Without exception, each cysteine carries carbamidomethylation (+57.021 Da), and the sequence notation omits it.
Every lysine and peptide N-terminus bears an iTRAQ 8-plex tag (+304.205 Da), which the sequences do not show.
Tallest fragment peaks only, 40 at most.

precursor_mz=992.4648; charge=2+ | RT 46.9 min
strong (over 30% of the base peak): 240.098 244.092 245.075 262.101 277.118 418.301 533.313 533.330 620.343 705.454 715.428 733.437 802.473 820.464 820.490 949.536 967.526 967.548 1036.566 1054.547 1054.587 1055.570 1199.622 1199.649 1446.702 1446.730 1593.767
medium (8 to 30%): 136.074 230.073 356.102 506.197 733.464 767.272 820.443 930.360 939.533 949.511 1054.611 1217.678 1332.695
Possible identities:
1. LDSLSFSYNNFEED, 99%
Modified residues: only the fixed ones | Elemental formula: C81[13C]7H126N19[15N]O32 | Monoisotopic mass: 1982.9052 Da | Cleavages seen: 7 of 13 | Taxon: Arachis hypogaea | Observed mass: 1982.915 Da | Termini: one end was not made by the enzyme | Residues whose order the peaks leave open: S3-L4, N9-D14
Peak assignments: 136.074 imm Y, 245.075 y2-H2O, 277.118 internal FE, 418.301 b1, 533.330 b2, 705.454 a4, 715.428 b4-H2O, 733.437 b4, 767.272 y6, 802.473 b5-H2O, 820.464 b5, 930.360 y7, 949.536 b6-H2O, 967.548 b6, 1036.566 b7-H2O, 1054.587 b7, 1199.622 b8-H2O

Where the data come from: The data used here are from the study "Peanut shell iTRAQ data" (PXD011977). Species: Arachis hypogaea. Experimental condition: run type: fraction series; material: shell; extract: high-pH reversed-phase peptide fraction; itraq channels: mixed treatment conditions. Peptides were produced with trypsin as the protease. These spectra were measured on TripleTOF 5600.